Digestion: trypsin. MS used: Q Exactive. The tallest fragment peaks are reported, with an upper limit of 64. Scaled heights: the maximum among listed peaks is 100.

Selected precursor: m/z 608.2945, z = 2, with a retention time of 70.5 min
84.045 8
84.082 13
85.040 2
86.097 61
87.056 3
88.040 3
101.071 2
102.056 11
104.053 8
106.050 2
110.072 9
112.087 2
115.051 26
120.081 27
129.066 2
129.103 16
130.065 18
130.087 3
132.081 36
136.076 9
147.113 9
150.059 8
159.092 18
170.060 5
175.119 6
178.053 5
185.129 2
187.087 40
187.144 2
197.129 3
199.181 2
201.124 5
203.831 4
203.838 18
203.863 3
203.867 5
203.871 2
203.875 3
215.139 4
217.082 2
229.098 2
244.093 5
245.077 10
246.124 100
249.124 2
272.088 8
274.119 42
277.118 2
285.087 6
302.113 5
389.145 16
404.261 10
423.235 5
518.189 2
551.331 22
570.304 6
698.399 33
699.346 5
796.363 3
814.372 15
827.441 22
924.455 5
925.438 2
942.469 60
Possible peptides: none found
Observed mass: 1214.574 Da